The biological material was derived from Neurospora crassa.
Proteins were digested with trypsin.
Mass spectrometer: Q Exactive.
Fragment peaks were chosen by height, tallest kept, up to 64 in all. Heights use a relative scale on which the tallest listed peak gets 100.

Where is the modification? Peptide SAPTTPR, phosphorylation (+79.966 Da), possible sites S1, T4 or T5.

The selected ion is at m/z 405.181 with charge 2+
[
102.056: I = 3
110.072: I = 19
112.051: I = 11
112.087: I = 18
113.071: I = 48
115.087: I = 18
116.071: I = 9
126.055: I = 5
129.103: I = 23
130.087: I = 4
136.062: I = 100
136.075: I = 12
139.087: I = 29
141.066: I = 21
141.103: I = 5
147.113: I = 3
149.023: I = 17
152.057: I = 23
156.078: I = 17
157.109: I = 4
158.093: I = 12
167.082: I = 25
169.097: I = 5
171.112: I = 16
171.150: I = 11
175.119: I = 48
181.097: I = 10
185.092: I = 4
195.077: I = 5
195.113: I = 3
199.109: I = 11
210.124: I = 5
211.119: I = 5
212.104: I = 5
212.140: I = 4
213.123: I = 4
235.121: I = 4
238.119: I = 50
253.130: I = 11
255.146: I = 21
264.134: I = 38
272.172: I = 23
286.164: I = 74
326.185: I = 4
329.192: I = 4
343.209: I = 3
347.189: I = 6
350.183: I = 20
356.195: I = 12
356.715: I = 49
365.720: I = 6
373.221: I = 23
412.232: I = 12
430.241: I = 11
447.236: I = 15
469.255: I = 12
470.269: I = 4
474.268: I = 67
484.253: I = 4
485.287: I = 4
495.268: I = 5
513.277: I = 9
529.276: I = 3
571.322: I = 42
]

S1 fits y(5)++ at 286.164, y(4) at 474.268 and y(5) at 571.322; the alternative, T4, fails to. Modification at S1 explains y(5)++ at 286.164, y(4) at 474.268 and y(5) at 571.322; modification at T5 does not. With the modification at S1, the peptide reads S(ph)APTTPR.

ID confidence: 0.99
Identified fragments:
- 112.09: imm(R-NH3)
- 141.07: b(2)-H3PO4
- 157.11: y(1)-H2O
- 158.09: y(1)-NH3
- 175.12: y(1)
- 238.12: b(3)-H3PO4
- 255.15: y(2)-NH3
- 272.17: y(2)
- 286.16: y(5)++
- 356.20: prec-H3PO4++
- 373.22: y(3)
- 474.27: y(4)
- 571.32: y(5)